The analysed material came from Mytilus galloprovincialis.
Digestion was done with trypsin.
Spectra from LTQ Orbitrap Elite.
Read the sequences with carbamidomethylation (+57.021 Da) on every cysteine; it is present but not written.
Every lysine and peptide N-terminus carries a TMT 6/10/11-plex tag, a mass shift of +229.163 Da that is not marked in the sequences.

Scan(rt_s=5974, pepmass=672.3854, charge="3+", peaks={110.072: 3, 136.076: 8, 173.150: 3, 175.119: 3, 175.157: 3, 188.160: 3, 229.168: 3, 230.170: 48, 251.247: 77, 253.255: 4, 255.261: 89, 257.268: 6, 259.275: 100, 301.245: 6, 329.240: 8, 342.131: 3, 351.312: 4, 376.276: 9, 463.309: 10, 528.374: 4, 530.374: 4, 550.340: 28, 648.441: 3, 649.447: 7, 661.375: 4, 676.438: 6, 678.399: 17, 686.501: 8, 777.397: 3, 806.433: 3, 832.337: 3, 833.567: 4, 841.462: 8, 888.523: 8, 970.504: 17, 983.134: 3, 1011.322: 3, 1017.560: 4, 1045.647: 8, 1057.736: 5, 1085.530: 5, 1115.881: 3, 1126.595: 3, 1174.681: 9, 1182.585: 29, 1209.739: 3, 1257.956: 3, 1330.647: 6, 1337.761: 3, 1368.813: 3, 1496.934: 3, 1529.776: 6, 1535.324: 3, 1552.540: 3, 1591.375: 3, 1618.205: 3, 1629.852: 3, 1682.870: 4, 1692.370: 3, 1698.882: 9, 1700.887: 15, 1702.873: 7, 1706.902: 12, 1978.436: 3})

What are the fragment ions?
376.276 = y1, 463.309 = y2, 550.340 = y3, 678.399 = y4, 841.462 = y5, 970.504 = y6, 1085.530 = y7, 1182.585 = y8, 329.240 = b1, 686.501 = b2, 833.567 = b3, 1045.647 = b5, 1174.681 = b6, 1337.761 = b7, 661.375 = y4-NH3, 301.245 = a1, 342.131 = int PDE, 136.076 = Imm-Y, 230.170 = cleaved tag

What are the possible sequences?
VKFPDEYQSSK (0.99)

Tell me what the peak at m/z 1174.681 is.
m/z 1174.681: b6, the first 6 residues (VKFPDE), charge 1+.